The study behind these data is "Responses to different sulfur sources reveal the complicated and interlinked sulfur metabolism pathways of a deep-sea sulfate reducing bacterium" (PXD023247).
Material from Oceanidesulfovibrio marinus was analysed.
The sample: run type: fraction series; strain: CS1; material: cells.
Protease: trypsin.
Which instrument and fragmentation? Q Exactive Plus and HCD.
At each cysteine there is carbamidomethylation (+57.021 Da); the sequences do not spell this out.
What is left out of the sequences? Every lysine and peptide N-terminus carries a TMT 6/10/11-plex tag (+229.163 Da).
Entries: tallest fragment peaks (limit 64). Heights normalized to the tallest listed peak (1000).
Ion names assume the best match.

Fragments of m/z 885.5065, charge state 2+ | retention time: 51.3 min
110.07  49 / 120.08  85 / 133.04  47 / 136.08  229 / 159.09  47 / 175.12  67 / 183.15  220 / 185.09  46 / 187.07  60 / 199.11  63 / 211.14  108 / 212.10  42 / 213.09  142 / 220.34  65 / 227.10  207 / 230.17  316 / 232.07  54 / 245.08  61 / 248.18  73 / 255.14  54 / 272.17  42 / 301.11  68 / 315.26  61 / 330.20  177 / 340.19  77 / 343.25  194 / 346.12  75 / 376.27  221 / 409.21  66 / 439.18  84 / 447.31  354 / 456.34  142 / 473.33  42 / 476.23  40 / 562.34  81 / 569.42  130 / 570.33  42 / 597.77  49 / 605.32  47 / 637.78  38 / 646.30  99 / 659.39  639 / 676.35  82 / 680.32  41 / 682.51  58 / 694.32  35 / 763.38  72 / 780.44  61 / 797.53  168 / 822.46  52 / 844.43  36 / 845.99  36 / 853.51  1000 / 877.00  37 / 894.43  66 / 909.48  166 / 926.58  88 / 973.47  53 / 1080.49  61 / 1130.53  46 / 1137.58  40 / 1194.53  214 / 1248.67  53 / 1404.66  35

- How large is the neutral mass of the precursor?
  The value is 1768.998 Da, the product of (m/z − 1.00728) and 2.

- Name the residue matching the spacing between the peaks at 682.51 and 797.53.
  The residue matching the gap of 115.02 is aspartate (D), residue mass 115.03.

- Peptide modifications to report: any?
  Yes. Reportable: oxidation on M9.

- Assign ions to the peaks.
  175.12 -> y1 +R; 272.17 -> y2 +P; 844.43 -> y8; 973.47 -> y9 +E; 343.25 -> b1 +L; 456.34 -> b2 +L; 569.42 -> b3 +L; 682.51 -> b4 +L; 797.53 -> b5 +D; 926.58 -> b6 +E; 255.14 -> y2-NH3; 780.44 -> y8-CH4SO; 315.26 -> a1; 853.51 -> parent-CH4SO^2; 877.00 -> parent-NH3^2; 230.17 -> tag ion

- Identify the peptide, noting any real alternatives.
  LLLLDEPSM[+15.9949]GLAPR - 99%
Looks chimeric with: EM[+15.9949]VASMGENPIIFACANPDPEISYPDAK (4+), giving 376.27 -> y1; 447.31 -> y2; 562.34 -> y3; 605.32 -> b3; 659.39 -> y4; 676.35 -> b4; 763.38 -> b5; 822.46 -> y5; 894.43 -> b6; 909.48 -> y6; 1080.49 -> b8; 1194.53 -> b9; 1248.67 -> y9; 1404.66 -> b11